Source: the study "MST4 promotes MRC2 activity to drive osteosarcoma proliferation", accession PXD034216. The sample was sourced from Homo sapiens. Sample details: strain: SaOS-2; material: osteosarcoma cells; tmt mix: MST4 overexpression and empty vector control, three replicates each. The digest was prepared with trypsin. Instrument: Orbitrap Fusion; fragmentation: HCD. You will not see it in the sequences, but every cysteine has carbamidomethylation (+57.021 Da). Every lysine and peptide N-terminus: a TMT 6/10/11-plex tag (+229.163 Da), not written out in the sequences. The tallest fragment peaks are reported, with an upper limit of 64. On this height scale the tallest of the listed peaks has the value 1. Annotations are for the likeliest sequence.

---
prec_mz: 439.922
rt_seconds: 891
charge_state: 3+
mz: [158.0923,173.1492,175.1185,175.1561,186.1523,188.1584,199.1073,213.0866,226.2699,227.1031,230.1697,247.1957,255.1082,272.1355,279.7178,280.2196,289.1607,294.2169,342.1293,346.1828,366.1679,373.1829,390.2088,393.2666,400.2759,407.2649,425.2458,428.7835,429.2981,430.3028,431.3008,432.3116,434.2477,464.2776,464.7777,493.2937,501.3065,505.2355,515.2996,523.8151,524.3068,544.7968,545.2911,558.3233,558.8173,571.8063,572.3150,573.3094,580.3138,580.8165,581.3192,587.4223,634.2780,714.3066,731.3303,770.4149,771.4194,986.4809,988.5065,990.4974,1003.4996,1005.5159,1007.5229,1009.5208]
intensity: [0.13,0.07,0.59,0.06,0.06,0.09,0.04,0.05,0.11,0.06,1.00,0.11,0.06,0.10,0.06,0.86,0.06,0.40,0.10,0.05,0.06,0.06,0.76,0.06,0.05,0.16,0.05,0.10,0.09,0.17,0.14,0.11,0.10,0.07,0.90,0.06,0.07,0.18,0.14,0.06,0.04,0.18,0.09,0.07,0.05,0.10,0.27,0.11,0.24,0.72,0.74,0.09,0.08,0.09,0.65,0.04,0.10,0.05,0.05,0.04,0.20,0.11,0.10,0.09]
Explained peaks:
175.1185	y1 +R
289.1607	y2 +N
390.2088	y3 +T
505.2355	y4 +D
634.2780	y5 +E
731.3303	y6 +P
366.1679	y6++
587.4223	b1 +K
294.2169	b1++
407.2649	b3++ +PE
464.7777	b4++ +D
515.2996	b5++ +T
158.0923	y1-NH3
272.1355	y2-NH3
373.1829	y3-NH3
714.3066	y6-NH3
434.2477	p-NH3+++
199.1073	internal-PE-CO
227.1031	internal-PE
342.1293	internal-PED
230.1697	cleaved tag
Best candidate: KPEDTNR
Certainty: high, 99%
Calculated mass: 1316.7454 Da
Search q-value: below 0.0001
Taxon: Homo sapiens